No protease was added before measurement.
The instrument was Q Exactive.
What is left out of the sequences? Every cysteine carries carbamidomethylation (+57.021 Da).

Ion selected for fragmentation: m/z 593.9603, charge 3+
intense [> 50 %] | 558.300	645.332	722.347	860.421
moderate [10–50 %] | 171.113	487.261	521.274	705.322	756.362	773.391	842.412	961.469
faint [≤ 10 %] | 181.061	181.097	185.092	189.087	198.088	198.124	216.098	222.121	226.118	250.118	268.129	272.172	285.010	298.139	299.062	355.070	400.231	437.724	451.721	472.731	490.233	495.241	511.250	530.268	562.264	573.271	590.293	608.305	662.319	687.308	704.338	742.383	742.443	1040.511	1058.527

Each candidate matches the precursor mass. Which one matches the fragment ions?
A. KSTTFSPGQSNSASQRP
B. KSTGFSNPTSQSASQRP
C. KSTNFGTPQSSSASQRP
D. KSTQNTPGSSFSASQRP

KSTGFSNPTSQSASQRP (B). Matched b and y ion counts: 6 for A, 12 for B, 7 for C and 5 for D.

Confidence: 0.99
Assignments: {"y8": 860.42, "y6": 645.33, "b7": 722.35, "y5": 558.30, "y7": 773.39, "y4": 487.26, "y7-NH3": 756.36, "b7-NH3": 705.32, "y9": 961.47, "y8-H2O": 842.41, "b5": 521.27, "y10-H2O": 1040.51, "b7-H2O": 704.34, "b6-H2O": 590.29, "b6": 608.31, "y10": 1058.53, "b10-H2O++": 495.24, "y2": 272.17, "internal-SQ": 216.10, "b9-H2O++": 451.72, "y3": 400.23, "internal-SQ-H2O": 198.09, "b2-H2O": 198.12, "internal-ST": 189.09}